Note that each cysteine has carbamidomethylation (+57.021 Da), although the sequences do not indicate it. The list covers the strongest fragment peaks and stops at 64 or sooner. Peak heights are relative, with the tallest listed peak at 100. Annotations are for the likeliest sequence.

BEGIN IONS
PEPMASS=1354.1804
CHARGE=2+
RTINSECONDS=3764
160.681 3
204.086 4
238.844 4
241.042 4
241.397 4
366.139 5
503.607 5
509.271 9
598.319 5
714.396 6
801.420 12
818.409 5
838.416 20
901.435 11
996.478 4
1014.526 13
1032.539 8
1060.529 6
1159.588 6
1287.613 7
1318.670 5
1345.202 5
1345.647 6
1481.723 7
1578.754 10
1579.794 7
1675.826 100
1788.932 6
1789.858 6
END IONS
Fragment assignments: 714.396 = y6, 801.420 = y7 +S, 1060.529 = y9 +CV, 1159.588 = y10 +V, 1481.723 = y13 +GHQ, 1578.754 = y14 +P, 1675.826 = y15 +P, 838.416 = y15++, 1788.932 = y16 +I, 598.319 = b6, 818.409 = b8 +GY, 1032.539 = b10 +TI, 509.271 = b5-H2O, 901.435 = b9-H2O, 1014.526 = b10-H2O, 1789.858 = b17-H2O, 1345.202 = prec-H2O++, 1345.647 = prec-NH3++
Possible identities:
1. TPQTVAGYTIPPGHQVCVSPTVNQR: 90%
Elemental formula: C117H187N35O37S
Calculated mass: 2706.3548 Da
Precursor mass error: -3.2 ppm
Bond coverage: 10 of 24
Protein: Lanosterol 14-alpha demethylase (CYP51A1, Q16850)
Residues: 392-416
Residues whose order the peaks leave open: T1-A6, G7-Y8, G13-Q15, C17-V18, P20-R25

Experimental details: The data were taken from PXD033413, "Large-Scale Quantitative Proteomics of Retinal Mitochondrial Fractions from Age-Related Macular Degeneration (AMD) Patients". Sample: Homo sapiens. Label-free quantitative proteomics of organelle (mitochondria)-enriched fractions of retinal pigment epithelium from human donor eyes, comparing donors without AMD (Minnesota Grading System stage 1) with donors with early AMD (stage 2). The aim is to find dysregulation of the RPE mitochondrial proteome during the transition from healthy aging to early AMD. Recorded for this sample: material: retinal pigment epithelium, organelle-enriched fraction; clinical group: no AMD (Minnesota Grading System stage 1). Enzyme: trypsin. The instrument in this experiment was Orbitrap Fusion Lumos.